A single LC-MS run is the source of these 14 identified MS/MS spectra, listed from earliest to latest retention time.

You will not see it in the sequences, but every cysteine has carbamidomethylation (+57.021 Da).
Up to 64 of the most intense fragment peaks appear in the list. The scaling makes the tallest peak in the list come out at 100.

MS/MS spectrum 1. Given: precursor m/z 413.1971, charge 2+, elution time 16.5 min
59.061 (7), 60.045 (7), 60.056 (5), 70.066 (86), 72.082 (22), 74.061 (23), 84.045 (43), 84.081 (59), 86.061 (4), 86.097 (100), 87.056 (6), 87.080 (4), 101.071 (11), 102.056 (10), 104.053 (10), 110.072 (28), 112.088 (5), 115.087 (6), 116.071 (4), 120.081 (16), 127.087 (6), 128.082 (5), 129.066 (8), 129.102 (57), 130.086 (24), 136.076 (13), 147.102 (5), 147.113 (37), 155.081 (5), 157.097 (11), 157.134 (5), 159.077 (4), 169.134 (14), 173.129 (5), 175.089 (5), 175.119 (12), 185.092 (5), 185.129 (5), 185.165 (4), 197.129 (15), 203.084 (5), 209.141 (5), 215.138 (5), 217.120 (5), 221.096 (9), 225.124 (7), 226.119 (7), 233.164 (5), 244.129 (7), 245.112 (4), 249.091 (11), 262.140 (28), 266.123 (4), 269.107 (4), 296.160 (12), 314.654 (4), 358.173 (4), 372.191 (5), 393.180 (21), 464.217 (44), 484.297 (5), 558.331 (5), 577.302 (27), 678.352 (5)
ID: M[Oxidation]TLAMDK (prob. 99%)
Cleavages seen: 6 of 6
Protein's organism: Anaerostipes caccae
Ions assigned: y1 147.113 | y2 262.140 | y3 393.180 | y4 464.217 | y5 577.302 | y6 678.352 | b2 249.091 | y1-H2O 129.102 | y1-NH3 130.086 | y2-H2O 244.129 | y2-NH3 245.112 | b2-CH4SO 185.092 | a2 221.096 | T immonium 74.061 | K-NH3 immonium 84.081 | L/I immonium 86.097 | M immonium 104.053

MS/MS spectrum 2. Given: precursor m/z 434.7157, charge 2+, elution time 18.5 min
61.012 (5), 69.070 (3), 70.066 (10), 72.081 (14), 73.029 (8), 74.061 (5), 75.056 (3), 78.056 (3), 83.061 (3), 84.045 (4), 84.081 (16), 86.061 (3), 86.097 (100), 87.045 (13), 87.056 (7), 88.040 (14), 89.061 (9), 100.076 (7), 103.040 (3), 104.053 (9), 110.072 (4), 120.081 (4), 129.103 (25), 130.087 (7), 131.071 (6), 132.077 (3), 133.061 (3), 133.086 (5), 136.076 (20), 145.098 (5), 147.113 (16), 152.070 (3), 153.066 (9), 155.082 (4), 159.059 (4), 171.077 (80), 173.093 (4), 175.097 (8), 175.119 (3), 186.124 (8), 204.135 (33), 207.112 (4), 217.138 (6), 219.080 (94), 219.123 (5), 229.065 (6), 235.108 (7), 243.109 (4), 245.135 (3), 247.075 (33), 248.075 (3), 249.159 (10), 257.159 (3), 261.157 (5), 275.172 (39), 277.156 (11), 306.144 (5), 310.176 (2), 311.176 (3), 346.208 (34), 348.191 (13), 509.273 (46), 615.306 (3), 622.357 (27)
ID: DMIYAAGK (prob. 99%)
Cleavages seen: 6 of 7
Protein's organism: Anaerostipes caccae
Ions assigned: y1 147.113 | y2 204.135 | y3 275.172 | y4 346.208 | y5 509.273 | y6 622.357 | b2 247.075 | y1-H2O 129.103 | y1-NH3 130.087 | y2-H2O 186.124 | y3-H2O 257.159 | b2-H2O 229.065 | a1 88.040 | a2 219.080 | int YA-CO 207.112 | int YA 235.108 | int IY-CO 249.159 | int IY 277.156 | int YAA 306.144 | int IYA 348.191 | K-NH3 immonium 84.081 | L/I immonium 86.097 | M immonium 104.053 | Y immonium 136.076

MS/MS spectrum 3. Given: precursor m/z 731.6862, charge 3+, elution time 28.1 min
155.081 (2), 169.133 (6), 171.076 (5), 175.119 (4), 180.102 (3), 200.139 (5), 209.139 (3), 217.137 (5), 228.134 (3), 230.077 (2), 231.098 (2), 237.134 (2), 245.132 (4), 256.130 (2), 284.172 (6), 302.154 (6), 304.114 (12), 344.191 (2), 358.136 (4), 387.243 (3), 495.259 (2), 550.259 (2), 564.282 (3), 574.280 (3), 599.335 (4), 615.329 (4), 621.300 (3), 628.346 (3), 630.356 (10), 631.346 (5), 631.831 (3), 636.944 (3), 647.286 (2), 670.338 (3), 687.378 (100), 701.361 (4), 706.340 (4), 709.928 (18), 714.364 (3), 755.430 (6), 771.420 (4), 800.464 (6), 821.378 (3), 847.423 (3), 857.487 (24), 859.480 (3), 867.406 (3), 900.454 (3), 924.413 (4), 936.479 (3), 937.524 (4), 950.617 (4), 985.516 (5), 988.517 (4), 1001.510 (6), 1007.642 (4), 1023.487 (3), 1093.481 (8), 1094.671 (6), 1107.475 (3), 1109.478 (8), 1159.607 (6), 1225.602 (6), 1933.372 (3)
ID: AKVNCYGANDVTEGVAIM[Oxidation]HK (prob. 90%)
Cleavages seen: 7 of 19
Protein's organism: Anaerostipes caccae
Ions assigned: y2 284.172 | y5 615.329 | y7 771.420 | y8 900.454 | y9 1001.510 | b2 200.139 | b10 1093.481

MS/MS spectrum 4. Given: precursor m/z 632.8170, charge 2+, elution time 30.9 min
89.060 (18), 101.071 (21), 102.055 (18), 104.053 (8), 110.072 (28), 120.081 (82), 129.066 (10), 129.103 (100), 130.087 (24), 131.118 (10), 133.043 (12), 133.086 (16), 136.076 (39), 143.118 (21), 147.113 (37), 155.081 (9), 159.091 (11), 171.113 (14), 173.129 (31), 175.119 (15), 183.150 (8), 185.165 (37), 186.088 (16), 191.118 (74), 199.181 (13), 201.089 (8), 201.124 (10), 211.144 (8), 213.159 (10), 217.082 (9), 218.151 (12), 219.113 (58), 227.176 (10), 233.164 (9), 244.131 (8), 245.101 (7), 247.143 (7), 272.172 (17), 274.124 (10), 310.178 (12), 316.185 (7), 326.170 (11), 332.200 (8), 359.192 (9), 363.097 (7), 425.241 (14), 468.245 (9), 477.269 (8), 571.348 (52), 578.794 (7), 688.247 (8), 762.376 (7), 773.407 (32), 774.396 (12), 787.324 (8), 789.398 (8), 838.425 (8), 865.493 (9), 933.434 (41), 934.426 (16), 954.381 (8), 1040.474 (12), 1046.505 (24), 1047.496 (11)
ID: AFICSDPDLVK (prob. 99%)
Cleavages seen: 5 of 10
Protein's organism: Anaerostipes caccae
Ions assigned: y1 147.113 | y5 571.348 | y7 773.407 | y8 933.434 | y9 1046.505 | b2 219.113 | b3 332.200 | y1-H2O 129.103 | y1-NH3 130.087 | a2 191.118 | int PDL 326.170 | int CSD 363.097 | int PDLV 425.241 | F immonium 120.081 | C(cam) immonium 133.043

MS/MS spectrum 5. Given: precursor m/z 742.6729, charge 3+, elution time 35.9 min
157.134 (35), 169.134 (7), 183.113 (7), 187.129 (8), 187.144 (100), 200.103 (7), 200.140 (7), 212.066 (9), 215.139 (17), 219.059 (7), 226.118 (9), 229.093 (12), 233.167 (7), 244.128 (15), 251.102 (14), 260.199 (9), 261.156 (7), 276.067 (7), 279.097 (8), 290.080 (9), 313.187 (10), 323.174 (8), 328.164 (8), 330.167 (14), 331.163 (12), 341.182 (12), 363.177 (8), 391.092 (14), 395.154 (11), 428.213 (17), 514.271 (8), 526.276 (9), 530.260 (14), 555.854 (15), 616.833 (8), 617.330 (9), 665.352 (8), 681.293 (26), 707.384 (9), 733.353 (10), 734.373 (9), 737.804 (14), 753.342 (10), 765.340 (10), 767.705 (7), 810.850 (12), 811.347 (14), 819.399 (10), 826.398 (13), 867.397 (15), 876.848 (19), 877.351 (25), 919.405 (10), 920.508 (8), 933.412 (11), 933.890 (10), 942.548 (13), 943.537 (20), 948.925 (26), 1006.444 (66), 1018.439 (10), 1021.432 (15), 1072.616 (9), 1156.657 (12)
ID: TIDYLDEECREHFEELK (prob. 99%)
Cleavages seen: 8 of 16
Protein's organism: Anaerostipes caccae
Ions assigned: y2 260.199 | y5 665.352 | y11++ 753.342 | y12++ 810.850 | y13++ 867.397 | y14++ 948.925 | y15++ 1006.444 | b2 215.139 | b3 330.167 | b14++ 919.405 | a2 187.144 | y12++ 13C 811.347

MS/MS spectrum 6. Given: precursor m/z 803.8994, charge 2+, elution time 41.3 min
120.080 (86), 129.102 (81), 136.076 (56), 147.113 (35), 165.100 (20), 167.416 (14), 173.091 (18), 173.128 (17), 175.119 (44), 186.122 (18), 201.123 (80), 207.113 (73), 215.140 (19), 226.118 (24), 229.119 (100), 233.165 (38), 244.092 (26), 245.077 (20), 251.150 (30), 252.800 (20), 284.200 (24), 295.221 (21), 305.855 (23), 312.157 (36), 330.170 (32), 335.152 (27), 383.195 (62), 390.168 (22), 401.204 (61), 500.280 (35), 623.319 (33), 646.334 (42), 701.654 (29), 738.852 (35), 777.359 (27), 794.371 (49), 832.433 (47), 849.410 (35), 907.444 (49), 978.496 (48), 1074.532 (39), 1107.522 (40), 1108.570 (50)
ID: VETAVEALKEQFQD (prob. 90%)
Cleavages seen: 7 of 13
Protein's organism: Anaerostipes caccae
Ions assigned: y6 794.371 | y7 907.444 | y8 978.496 | y9 1107.522 | b2 229.119 | b3 330.170 | b4 401.204 | b5 500.280 | y2-H2O 244.092 | y2-NH3 245.077 | b3-H2O 312.157 | b4-H2O 383.195 | a2 201.123 | int TA 173.091 | F immonium 120.080

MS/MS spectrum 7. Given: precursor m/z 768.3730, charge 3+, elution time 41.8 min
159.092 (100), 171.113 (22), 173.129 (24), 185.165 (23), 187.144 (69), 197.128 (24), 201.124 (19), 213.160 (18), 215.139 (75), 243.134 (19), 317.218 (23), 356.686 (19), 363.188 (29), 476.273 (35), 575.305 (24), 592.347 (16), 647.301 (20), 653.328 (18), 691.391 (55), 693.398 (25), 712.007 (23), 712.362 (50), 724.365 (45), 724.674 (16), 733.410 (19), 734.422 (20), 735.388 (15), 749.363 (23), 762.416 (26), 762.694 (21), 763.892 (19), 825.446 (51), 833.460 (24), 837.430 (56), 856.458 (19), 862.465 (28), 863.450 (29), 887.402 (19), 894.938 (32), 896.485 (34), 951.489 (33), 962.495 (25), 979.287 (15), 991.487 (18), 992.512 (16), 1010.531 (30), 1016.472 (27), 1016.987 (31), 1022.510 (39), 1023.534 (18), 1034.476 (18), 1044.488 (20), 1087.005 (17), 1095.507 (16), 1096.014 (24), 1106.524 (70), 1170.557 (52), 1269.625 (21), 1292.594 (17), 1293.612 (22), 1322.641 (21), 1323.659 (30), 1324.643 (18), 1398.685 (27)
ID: LGTNEDFKEVCNALHEEGIK (prob. 99%)
Cleavages seen: 15 of 19
Protein's organism: Anaerostipes caccae
Ions assigned: y3 317.218 | y5 575.305 | y6 712.362 | y6++ 356.686 | y7 825.446 | y8 896.485 | y9 1010.531 | y10 1170.557 | y11 1269.625 | y12 1398.685 | y13++ 763.892 | y14++ 837.430 | y15++ 894.938 | y17++ 1016.472 | y19++ 1095.507 | b2 171.113 | b9 1034.476 | b11++ 647.301 | y9-H2O 992.512 | y19-NH3++ 1087.005 | prec-NH3+++ 762.694 | y19++ 13C 1096.014

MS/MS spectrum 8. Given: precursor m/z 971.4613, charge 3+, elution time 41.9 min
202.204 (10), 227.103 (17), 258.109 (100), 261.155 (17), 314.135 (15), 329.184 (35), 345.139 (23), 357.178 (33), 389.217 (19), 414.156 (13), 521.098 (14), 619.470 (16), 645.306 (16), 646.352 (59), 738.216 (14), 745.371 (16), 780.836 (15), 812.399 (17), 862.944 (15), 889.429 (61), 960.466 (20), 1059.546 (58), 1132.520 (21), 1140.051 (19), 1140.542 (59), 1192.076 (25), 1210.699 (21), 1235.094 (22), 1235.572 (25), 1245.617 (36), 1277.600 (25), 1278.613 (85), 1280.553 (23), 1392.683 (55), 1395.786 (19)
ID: GEAVSSTPESTVSCKFWGLGADGTVGANK (prob. 90%)
Cleavages seen: 10 of 28
Protein's organism: Anaerostipes caccae
Ions assigned: y2 261.155 | y4 389.217 | y7 646.352 | y10 889.429 | y12 1059.546 | y13 1245.617 | y14 1392.683 | y24++ 1235.094 | y25++ 1278.613 | b3 258.109 | b4 357.178 | y22-NH3++ 1132.520 | a4 329.184 | int PE 227.103 | int PES 314.135 | int ADGT 345.139

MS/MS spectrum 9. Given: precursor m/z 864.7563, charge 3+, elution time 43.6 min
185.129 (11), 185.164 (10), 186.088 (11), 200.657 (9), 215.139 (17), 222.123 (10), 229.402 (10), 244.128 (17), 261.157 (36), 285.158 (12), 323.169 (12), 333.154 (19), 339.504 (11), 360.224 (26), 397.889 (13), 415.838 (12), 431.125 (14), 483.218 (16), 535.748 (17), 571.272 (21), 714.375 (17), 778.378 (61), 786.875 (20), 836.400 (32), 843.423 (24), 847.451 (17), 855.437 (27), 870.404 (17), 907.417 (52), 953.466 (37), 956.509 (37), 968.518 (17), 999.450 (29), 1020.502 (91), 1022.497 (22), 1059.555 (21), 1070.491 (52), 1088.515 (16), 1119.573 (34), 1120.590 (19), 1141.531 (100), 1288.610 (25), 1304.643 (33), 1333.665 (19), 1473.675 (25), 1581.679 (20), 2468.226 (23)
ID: TSPHLDGQYAAFGQVIEGM[Oxidation]DVVNK (prob. 90%)
Cleavages seen: 11 of 23
Protein's organism: Anaerostipes caccae
Ions assigned: y2 261.157 | y3 360.224 | y7 778.378 | y8 907.417 | y9 1020.502 | y10 1119.573 | y12 1304.643 | b8 836.400 | b9 999.450 | b10 1070.491 | b10++ 535.748 | b11 1141.531 | b11++ 571.272 | b12 1288.610 | b14 1473.675 | b15++ 786.875 | b16++ 843.423 | y2-NH3 244.128 | y7-CH4SO 714.375 | y9-CH4SO 956.509 | int GQ 186.088 | int GQV 285.158 | int FGQ 333.154

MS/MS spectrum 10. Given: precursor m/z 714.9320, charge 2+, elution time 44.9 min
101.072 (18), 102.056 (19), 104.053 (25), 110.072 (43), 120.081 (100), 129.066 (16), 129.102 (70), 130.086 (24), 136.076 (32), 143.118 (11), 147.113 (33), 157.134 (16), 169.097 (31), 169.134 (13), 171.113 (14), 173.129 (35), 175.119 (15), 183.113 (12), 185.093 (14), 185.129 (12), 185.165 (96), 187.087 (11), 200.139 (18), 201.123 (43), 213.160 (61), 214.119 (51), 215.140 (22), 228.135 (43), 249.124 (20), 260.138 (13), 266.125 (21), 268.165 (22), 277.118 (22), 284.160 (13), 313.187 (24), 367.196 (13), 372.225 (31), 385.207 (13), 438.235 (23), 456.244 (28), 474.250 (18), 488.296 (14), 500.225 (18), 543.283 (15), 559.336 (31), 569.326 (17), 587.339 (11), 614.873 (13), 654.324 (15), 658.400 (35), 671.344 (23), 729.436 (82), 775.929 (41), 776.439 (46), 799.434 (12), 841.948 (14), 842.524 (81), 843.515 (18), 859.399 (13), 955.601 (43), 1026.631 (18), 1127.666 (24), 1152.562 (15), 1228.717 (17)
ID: SLTTALLAVAANRK (prob. 99%)
Cleavages seen: 9 of 13
Protein's organism: Anaerostipes caccae
Ions assigned: y1 147.113 | y4 488.296 | y5 559.336 | y6 658.400 | y7 729.436 | y8 842.524 | y9 955.601 | y10 1026.631 | y12 1228.717 | y12++ 614.873 | b2 201.123 | b5 474.250 | b6 587.339 | y1-H2O 129.102 | y1-NH3 130.086 | b2-H2O 183.113 | b3-H2O 284.160 | b4-H2O 385.207 | b5-H2O 456.244 | b6-H2O 569.326 | a2 173.129 | int AVAA 313.187

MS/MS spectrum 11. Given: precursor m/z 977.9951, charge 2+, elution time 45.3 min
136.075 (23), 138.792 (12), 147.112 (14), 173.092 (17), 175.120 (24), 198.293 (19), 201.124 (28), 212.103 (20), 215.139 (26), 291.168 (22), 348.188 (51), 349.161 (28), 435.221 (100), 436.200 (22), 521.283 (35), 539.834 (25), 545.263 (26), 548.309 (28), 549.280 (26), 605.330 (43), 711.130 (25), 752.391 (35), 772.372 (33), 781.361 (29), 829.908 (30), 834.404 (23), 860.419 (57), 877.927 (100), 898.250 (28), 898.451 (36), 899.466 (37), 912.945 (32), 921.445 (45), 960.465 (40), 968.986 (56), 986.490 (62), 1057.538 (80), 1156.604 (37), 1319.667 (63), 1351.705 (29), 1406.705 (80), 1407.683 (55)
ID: LSPNHSYVASFFGLSGSGK (prob. 90%)
Cleavages seen: 16 of 18
Protein's organism: Anaerostipes caccae
Ions assigned: y1 147.112 | y3 291.168 | y4 348.188 | y5 435.221 | y6 548.309 | y7 605.330 | y8 752.391 | y9 899.466 | y10 986.490 | y11 1057.538 | y12 1156.604 | y13 1319.667 | y14 1406.705 | y15++ 772.372 | y17++ 877.927 | y18++ 921.445 | b2 201.124 | b5 549.280 | b8 898.451 | b13 1407.683 | y18-NH3++ 912.945 | b7-H2O 781.361 | a5 521.283 | prec-H2O++ 968.986 | int PN 212.103 | int PNH 349.161 | Y immonium 136.075

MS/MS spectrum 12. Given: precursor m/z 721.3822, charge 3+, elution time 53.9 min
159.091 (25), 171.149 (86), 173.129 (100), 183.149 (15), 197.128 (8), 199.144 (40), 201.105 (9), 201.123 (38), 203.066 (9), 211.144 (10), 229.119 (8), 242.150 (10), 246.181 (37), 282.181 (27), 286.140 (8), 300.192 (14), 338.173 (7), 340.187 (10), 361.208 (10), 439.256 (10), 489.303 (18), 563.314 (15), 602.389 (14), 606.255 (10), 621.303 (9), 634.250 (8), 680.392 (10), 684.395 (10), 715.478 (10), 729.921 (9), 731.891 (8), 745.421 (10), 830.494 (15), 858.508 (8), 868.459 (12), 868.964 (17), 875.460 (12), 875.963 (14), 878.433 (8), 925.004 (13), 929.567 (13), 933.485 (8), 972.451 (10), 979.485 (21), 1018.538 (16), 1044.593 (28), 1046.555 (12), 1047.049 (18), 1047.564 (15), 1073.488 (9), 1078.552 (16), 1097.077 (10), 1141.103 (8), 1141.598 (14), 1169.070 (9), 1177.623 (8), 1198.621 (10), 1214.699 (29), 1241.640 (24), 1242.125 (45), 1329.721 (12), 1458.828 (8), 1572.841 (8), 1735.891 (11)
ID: IAPMTSVVDAVVTSDLKQCK (prob. 90%)
Cleavages seen: 7 of 19
Protein's organism: Anaerostipes caccae
Ions assigned: y7 878.433 | y8 979.485 | y9 1078.552 | y10 1177.623 | y13++ 731.891 | y16++ 875.460 | b3 282.181 | y16++ 13C 875.963

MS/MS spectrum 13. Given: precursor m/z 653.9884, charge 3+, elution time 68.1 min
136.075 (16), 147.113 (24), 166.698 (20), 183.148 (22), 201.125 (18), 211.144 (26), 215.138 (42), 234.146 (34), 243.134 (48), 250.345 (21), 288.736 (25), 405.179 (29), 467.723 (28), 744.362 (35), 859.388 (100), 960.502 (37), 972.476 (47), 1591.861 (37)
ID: IEPLFEQMIDFDTFSK (prob. 90%)
Cleavages seen: 6 of 15
Protein's organism: Anaerostipes caccae
Ions assigned: y1 147.113 | y2 234.146 | y6 744.362 | y7 859.388 | y8 972.476 | b2 243.134 | a2 215.138 | int PL-CO 183.148 | int PL 211.144 | int FEQ 405.179

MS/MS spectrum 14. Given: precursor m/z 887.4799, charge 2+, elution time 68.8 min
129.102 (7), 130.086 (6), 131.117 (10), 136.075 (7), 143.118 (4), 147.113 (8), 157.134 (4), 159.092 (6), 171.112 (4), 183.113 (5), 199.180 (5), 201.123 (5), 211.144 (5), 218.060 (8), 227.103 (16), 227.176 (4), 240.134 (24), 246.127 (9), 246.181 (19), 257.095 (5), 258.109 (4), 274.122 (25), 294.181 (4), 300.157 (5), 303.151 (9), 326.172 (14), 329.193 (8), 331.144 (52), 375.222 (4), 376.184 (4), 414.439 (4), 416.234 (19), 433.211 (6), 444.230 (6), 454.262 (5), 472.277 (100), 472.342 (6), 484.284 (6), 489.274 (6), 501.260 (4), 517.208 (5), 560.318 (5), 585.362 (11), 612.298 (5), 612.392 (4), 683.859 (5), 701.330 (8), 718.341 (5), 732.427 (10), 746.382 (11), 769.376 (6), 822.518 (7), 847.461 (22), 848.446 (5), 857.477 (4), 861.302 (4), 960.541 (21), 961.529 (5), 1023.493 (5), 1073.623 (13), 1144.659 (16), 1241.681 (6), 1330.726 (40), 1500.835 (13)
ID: LCGIGEALIDFIPEVK (prob. 99%)
Cleavages seen: 13 of 15
Protein's organism: Anaerostipes caccae
Ions assigned: y1 147.113 | y2 246.181 | y3 375.222 | y4 472.277 | y5 585.362 | y6 732.427 | y7 847.461 | y8 960.541 | y9 1073.623 | y10 1144.659 | y12 1330.726 | y14 1500.835 | b2 274.122 | b3 331.144 | b4 444.230 | b7 701.330 | y1-H2O 129.102 | y1-NH3 130.086 | y4-H2O 454.262 | a2 246.127 | a3 303.151 | a4 416.234 | int GI-CO 143.118 | int GI 171.112 | int LI-CO 199.180 | int IP 211.144 | int CG 218.060 | int PE 227.103 | int LI 227.176 | int GEA 258.109 | int IGE 300.157 | int PEV 326.172 | int IDF 376.184 | int LIDF 489.274

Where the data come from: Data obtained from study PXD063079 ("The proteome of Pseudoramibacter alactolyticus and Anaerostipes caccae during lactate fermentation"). Species listed for the study: Anaerostipes caccae and Pseudoramibacter alactolyticus. Protein digestion was performed with trypsin. Recorded with HCD fragmentation (instrument: Q Exactive).